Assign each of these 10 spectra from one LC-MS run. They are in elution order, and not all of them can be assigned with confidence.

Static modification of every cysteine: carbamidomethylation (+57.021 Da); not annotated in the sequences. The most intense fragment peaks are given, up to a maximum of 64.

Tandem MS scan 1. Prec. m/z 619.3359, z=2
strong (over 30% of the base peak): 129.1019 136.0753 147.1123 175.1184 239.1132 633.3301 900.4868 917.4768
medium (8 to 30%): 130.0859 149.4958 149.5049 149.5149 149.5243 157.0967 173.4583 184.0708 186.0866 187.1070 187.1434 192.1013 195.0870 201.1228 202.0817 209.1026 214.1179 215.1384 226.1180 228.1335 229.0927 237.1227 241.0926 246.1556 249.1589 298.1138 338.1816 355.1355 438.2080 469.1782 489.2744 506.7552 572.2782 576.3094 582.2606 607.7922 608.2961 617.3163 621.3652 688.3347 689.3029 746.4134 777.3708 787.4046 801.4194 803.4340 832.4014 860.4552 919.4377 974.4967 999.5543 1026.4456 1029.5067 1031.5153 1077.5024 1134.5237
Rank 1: THVLVGNGGEVR
Certainty: 85%
Other candidates: none found
Marked peaks: 175.1184 -> y1; 239.1132 -> b2; 338.1816 -> b3; 688.3347 -> y7; 787.4046 -> y8; 900.4868 -> y9; 999.5543 -> y10

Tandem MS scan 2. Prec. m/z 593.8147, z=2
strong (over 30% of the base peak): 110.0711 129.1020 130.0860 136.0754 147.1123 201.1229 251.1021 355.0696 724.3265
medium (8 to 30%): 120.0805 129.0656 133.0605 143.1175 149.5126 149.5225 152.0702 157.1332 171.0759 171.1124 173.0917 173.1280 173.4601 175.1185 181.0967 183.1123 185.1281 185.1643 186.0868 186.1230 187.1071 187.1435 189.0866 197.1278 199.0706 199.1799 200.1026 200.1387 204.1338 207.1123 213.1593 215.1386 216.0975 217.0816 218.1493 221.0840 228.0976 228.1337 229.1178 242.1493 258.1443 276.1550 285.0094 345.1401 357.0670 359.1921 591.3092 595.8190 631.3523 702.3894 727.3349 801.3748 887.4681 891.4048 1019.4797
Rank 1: not identified

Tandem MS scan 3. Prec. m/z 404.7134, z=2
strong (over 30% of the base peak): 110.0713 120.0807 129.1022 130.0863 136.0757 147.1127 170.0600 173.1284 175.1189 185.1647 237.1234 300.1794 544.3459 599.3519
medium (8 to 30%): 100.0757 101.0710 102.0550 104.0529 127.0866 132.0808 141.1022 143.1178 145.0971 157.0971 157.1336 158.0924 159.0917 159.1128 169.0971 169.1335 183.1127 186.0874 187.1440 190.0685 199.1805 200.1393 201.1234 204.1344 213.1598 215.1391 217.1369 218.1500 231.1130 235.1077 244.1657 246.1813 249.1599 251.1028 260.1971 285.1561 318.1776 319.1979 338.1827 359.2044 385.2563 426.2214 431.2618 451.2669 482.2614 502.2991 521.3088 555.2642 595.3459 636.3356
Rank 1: ATDFNLK
Certainty: 65%
Other candidates: none found
Marked peaks: 120.0807 -> Imm-F; 129.1022 -> y1-H2O; 130.0863 -> y1-NH3; 145.0971 -> a2; 147.1127 -> y1; 260.1971 -> y2; 521.3088 -> y4; 636.3356 -> y5

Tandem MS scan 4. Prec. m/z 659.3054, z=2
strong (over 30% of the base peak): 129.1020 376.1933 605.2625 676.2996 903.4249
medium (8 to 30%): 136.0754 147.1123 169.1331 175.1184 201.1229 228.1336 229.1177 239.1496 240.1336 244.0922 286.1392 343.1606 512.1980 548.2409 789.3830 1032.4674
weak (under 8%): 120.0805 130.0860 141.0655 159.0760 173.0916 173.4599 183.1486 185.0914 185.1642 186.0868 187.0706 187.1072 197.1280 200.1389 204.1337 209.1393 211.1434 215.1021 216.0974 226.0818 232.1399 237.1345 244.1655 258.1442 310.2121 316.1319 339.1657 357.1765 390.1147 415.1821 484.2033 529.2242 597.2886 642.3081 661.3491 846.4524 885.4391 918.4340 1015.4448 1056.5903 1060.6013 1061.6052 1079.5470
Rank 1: none found

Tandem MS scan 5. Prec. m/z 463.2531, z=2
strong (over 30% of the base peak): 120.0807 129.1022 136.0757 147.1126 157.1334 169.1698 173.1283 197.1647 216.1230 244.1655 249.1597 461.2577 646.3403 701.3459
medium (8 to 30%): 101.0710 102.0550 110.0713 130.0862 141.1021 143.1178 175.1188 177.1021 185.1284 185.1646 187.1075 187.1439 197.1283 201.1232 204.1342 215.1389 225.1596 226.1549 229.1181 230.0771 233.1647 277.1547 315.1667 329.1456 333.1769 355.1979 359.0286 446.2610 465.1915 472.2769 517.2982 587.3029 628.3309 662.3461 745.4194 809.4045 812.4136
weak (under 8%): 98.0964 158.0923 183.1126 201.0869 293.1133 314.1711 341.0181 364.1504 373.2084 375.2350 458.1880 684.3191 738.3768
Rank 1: APVADVEPK
Certainty: 90%
Other candidates: none found
Marked peaks: 102.0550 -> Imm-E; 129.1022 -> y1-H2O; 130.0862 -> y1-NH3; 141.1021 -> a2; 147.1126 -> y1; 226.1549 -> y2-H2O; 244.1655 -> y2; 355.1979 -> y3-H2O; 373.2084 -> y3; 472.2769 -> y4; 587.3029 -> y5

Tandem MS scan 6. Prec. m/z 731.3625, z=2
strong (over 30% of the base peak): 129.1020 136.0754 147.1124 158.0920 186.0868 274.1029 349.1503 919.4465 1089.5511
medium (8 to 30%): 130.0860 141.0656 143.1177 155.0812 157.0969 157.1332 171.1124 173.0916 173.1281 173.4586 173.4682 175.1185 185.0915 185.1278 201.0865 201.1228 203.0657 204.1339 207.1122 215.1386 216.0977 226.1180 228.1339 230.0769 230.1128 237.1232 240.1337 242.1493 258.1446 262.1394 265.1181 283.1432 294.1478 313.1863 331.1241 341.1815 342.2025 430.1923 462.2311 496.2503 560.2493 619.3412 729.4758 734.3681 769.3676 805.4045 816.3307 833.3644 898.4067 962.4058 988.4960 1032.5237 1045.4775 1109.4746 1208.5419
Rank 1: no reliable match

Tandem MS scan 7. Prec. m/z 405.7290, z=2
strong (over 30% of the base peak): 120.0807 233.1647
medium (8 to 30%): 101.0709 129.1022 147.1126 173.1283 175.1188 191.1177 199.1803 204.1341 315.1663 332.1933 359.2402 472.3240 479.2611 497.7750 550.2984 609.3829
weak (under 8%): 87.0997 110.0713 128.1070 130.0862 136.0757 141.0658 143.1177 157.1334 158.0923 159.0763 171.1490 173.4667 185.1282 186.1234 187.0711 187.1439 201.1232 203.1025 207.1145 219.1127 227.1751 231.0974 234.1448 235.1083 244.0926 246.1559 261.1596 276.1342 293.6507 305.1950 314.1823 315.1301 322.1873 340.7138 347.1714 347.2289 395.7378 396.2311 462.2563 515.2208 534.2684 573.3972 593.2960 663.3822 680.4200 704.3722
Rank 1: no confident match

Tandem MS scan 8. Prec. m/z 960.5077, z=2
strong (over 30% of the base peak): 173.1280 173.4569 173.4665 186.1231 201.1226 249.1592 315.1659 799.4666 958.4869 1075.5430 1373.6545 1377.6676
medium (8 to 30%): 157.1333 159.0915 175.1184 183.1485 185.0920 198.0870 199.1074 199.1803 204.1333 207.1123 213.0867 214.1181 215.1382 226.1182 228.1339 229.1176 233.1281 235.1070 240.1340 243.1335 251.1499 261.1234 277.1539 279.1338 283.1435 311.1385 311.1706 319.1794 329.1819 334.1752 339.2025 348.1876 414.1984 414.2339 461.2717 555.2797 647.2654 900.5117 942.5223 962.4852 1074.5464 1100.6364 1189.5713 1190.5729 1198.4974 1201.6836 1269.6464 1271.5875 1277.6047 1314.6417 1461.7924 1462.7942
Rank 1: LSGSNPYTTVTPQIINSK
Certainty: 90%
Other candidates: none found
Marked peaks: 173.1280 -> a2; 201.1226 -> b2; 240.1340 -> b3-H2O; 348.1876 -> y3; 461.2717 -> y4; 799.4666 -> y7; 900.5117 -> y8; 1100.6364 -> y10; 1201.6836 -> y11; 1461.7924 -> y13; 1462.7942 -> y13 13C

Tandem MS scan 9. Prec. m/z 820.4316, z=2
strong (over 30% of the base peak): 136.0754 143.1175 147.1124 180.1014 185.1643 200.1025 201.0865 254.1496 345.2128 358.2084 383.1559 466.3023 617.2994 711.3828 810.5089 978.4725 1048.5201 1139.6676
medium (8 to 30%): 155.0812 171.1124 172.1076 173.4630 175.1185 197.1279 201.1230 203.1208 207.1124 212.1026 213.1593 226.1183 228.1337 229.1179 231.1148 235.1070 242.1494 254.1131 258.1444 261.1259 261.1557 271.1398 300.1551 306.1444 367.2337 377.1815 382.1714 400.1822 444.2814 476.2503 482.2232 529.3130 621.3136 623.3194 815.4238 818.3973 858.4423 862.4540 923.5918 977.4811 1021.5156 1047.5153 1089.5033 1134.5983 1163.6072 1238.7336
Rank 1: unidentified
A peptide near this m/z would explain some peaks: QAAEVSEIPVGIVPTK (2+, m/z 819.46): 147.1124 -> y1; 200.1025 -> b2; 271.1398 -> b3; 345.2128 -> y3; 400.1822 -> b4; 444.2814 -> y4; 810.5089 -> y8; 923.5918 -> y9; 1139.6676 -> y11; 1238.7336 -> y12

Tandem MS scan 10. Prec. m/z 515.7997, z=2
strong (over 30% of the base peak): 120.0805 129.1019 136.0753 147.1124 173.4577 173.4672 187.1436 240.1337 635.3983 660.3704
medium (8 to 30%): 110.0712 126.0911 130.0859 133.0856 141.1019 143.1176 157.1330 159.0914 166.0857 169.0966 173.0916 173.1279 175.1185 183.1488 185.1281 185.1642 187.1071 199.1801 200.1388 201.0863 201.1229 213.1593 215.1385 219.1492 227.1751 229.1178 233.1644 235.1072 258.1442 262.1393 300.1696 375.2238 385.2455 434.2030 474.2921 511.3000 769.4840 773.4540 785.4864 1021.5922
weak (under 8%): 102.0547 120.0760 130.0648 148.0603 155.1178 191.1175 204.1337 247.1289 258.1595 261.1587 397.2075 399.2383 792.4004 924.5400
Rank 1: GSLLWVLDK
Certainty: 50%
Other candidates: GSLIWVLDK (prob. 50%)
Marked peaks for the first candidate: 129.1019 -> y1-H2O; 130.0859 -> y1-NH3; 147.1124 -> y1; 159.0914 -> Imm-W; 240.1337 -> b3-H2O; 258.1442 -> b3; 262.1393 -> y2; 375.2238 -> y3; 399.2383 -> int(LWV); 474.2921 -> y4; 660.3704 -> y5; 773.4540 -> y6

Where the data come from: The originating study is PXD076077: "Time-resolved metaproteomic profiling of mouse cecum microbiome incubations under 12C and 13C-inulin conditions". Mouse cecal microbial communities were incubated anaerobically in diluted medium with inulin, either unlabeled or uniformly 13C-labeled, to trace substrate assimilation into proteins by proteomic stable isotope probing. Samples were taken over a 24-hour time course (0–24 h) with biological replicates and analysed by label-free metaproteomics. Peptides were generated by digestion with trypsin. The peptide ions were fragmented by HCD; the mass spectrometer was Orbitrap Fusion.